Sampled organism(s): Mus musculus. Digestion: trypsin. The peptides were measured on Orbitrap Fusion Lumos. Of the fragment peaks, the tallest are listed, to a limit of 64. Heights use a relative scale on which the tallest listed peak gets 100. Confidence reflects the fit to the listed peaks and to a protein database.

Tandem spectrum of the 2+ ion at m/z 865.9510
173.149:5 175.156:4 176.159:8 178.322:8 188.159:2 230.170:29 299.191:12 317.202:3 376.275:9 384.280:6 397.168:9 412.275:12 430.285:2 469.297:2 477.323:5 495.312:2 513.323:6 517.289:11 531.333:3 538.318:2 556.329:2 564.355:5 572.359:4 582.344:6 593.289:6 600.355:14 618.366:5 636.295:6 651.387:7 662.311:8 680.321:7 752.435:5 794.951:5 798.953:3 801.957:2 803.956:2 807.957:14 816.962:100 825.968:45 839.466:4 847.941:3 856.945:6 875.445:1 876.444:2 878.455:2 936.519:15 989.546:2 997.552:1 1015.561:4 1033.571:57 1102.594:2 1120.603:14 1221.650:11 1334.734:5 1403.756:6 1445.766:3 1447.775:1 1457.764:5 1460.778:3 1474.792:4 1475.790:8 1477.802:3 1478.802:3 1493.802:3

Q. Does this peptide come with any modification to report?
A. The answer is yes: a TMT 6/10/11-plex tag on the N-terminus, phosphorylation on S1 and a TMT 6/10/11-plex tag on K12.

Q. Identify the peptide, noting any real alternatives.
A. [+229.1629]-S[+79.9663]ITSPPSTSSTK[+229.1629] - near certain, 99%

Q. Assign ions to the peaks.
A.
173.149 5 ?
175.156 4 ?
176.159 8 ?
178.322 8 ?
188.159 2 ?
230.170 29 whole tag
299.191 12 ?
317.202 3 ?
376.275 9 y1
384.280 6 ?
397.168 9 b1
412.275 12 b2-H3PO4
430.285 2 ?
469.297 2 ?
477.323 5 y2
495.312 2 ?
513.323 6 b3-H3PO4
517.289 11 y8^2+
531.333 3 ?
538.318 2 ?
556.329 2 ?
564.355 5 y3
572.359 4 ?
582.344 6 ?
593.289 6 b3-H2O
600.355 14 b4-H3PO4
618.366 5 ?
636.295 6 ?
651.387 7 y4
662.311 8 ?
680.321 7 b4-H2O
752.435 5 y5
794.951 5 ?
798.953 3 ?
801.957 2 ?
803.956 2 ?
807.957 14 ?
816.962 100 precursor-H3PO4^2+
825.968 45 ?
839.466 4 y6
847.941 3 ?
856.945 6 precursor-H2O^2+
875.445 1 ?
876.444 2 ?
878.455 2 ?
936.519 15 y7
989.546 2 ?
997.552 1 ?
1015.561 4 y8-H2O
1033.571 57 y8
1102.594 2 y9-H2O
1120.603 14 y9
1221.650 11 y10
1334.734 5 y11
1403.756 6 ?
1445.766 3 ?
1447.775 1 ?
1457.764 5 ?
1460.778 3 ?
1474.792 4 ?
1475.790 8 ?
1477.802 3 ?
1478.802 3 ?
1493.802 3 ?

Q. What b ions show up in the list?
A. b1.